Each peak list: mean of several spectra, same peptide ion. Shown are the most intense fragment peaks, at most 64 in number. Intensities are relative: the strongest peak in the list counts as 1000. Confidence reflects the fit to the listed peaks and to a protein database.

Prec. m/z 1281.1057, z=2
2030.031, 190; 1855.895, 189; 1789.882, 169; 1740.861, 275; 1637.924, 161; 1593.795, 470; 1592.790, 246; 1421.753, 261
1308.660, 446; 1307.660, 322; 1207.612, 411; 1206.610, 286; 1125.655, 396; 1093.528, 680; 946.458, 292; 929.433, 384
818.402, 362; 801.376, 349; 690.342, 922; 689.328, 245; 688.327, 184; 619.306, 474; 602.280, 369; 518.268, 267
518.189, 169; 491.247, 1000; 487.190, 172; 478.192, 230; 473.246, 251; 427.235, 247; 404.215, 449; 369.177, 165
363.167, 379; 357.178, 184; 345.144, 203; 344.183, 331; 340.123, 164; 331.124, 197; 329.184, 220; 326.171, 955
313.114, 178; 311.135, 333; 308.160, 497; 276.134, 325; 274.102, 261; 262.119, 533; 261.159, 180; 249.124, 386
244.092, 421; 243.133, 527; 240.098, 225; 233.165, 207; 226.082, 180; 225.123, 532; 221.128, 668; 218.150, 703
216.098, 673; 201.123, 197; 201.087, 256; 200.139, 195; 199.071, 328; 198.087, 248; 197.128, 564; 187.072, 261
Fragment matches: 491.247 -> b(4), 326.171 -> b(3)-H2O, 690.342 -> y(7), 218.150 -> y(2), 1093.528 -> y(10), 216.098 -> int QS, 221.128 -> int TF-CO, 225.123 -> b(2)-H2O, 243.133 -> b(2), 619.306 -> y(6), 1593.795 -> y(15) iso1, 404.215 -> y(4), 1308.660 -> y(12) iso1, 1207.612 -> y(11) iso1, 249.124 -> int TF, 929.433 -> y(9)-NH3, 602.280 -> y(6)-NH3, 818.402 -> y(8), 801.376 -> y(8)-NH3, 344.183 -> b(3), 276.134 -> int FQ, 1307.660 -> y(12), 946.458 -> y(9), 1206.610 -> y(11), 187.072 -> int GE, 274.102 -> int SGE, 201.087 -> int EA, 198.087 -> int QS-H2O, 1592.790 -> y(15), 329.184 -> y(3)-H2O, 233.165 -> int LF-CO, 345.144 -> int SGEA, 201.123 -> y(2)-NH3, 200.139 -> y(2)-H2O, 261.159 -> int LF
Interpretation: ELTFN[Deamidated]TDFGDLTLFQQAQSGEAK 99%
Modified residues: deamidation on N5
Elemental formula: C113H169N27O41
Matched intensity: 66%
Protein: Formate hydrogenlyase subunit 2 (hycB, P0AAK1)
Residues whose order the peaks leave open: E1-L2, N5-F8, G9-L11, Q18-S19, G20-E21, A22-K23

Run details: This sample is of Escherichia coli origin. The spectra were recorded with HCD fragmentation.